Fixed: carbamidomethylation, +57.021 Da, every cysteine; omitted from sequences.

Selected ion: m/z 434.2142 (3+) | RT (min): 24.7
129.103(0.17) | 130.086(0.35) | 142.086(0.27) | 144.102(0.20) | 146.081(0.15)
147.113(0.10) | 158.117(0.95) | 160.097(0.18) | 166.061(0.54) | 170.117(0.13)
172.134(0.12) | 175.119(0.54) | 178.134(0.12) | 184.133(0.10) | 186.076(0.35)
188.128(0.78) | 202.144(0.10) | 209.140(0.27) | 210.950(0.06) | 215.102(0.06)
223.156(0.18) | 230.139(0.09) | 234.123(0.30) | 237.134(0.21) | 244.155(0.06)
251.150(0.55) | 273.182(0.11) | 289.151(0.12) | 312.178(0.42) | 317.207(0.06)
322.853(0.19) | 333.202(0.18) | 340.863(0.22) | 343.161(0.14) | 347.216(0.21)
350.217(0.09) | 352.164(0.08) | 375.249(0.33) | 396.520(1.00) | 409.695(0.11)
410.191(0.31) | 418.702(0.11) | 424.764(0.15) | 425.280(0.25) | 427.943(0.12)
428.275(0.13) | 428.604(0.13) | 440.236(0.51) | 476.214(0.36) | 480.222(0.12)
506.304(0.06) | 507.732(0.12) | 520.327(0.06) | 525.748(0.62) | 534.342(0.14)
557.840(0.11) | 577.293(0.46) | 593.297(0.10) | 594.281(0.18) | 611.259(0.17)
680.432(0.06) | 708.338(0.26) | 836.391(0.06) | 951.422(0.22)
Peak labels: y1 = 175.119 | a2 = 223.156 | b2 = 251.150 | y4(2+) = 289.151 | y2 = 312.178 | int(VDQ) = 343.161 | b3 = 350.217 | int(HVD) = 352.164 | y9(3+) = 396.520 | y6-NH3(2+) = 410.191 | y6(2+) = 418.702 | y3 = 440.236 | y7(2+) = 476.214 | int(HVDQ) = 480.222 | y8(2+) = 525.748 | y4 = 577.293 | b5 = 593.297 | y9(2+) = 594.281 | y5 = 708.338 | y6 = 836.391 | y7 = 951.422
Leading candidate: IHVDQMHQHR
Conf.: 0.99
Other contenders: none close
Mods: none; Calculated monoisotopic mass: 1299.6255 Da; Precursor error: -3.6 ppm; Explained intensity: 43%; Cleavages seen: 9 of 9; Organism: Homo sapiens

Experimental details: Material from Homo sapiens was analysed. Recorded for this sample: run type: fraction series; strain: HEK293; material: cells; dose: 250 µg peptide; fraction: 06. Enzyme used for proteolysis: trypsin. MS/MS fragmentation: HCD.